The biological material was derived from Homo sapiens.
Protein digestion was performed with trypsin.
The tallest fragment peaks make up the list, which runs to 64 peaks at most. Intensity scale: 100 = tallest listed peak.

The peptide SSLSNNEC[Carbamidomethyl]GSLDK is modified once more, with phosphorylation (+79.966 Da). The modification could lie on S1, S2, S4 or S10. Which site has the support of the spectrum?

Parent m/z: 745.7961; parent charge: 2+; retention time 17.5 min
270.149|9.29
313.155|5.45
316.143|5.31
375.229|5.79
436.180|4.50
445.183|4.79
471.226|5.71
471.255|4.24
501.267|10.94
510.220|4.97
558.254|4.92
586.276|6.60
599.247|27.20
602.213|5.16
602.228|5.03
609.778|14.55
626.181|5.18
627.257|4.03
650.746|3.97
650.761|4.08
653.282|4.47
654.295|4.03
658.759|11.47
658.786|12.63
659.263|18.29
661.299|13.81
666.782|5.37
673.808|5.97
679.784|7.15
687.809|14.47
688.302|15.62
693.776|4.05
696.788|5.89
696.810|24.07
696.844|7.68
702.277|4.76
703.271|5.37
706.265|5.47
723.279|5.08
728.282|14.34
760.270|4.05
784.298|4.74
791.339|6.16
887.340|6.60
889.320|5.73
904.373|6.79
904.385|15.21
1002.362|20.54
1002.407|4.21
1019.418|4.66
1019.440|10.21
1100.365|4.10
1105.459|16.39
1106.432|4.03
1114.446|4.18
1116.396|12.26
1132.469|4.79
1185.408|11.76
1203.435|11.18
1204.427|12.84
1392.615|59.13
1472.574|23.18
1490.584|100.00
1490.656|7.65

The ions y5 at 599.247, y8 at 1002.362 and y9 at 1116.396 fit S10 and not S4. y5 at 599.247, y8 at 1002.362 and y9 at 1116.396: consistent with S10, not with S2. y5 at 599.247, y8 at 1002.362 and y9 at 1116.396 can be explained by S10 but not by S1. It sits on S10: SSLSNNEC[Carbamidomethyl]GS[Phospho]LDK.

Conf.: confident, 99%
Peak labels: 270.149 = b3-18; 375.229 = y3; 471.226 = b5-18; 501.267 = y5-98; 599.247 = y5; 602.228 = y10(2+); 609.778 = y11-98(2+); 653.282 = y12-98(2+); 658.759 = y11(2+); 659.263 = y11(2+) isotope; 661.299 = y6-98; 693.776 = y12-17(2+); 696.810 = precursor-98(2+); 702.277 = y12(2+); 904.385 = y8-98; 1002.362 = y8; 1105.459 = y10-98; 1116.396 = y9; 1185.408 = y10-18; 1203.435 = y10; 1490.584 = precursor